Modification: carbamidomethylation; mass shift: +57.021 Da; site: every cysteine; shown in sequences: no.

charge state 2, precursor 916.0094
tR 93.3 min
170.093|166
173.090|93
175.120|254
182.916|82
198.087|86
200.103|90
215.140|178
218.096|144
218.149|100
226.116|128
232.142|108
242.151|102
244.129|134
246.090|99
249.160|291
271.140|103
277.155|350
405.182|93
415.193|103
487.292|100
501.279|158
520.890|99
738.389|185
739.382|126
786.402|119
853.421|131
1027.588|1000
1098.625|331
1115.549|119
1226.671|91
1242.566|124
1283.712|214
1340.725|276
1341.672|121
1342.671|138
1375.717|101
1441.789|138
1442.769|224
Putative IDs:
- IYLTGGQAPSSAVVLAAGR, probability 99%
Modifications: none; Elemental formula: C81H135N23O25; Mass error: +2.3 ppm; Measured neutral mass: 1830.004 Da; Order taken from the database: I1-Y2, P9-V14, L15-A17
Marked peaks:
175.120 y1
232.142 y2
487.292 y5
1027.588 y11
1098.625 y12
1226.671 y13
1283.712 y14
1340.725 y15
1441.789 y16
277.155 b2
786.402 b8-H2O
249.160 a2
200.103 QA internal
215.140 LT internal

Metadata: Source species: Cupriavidus metallidurans CH34. Protease used: trypsin. Acquired on Orbitrap Exploris 480 with HCD.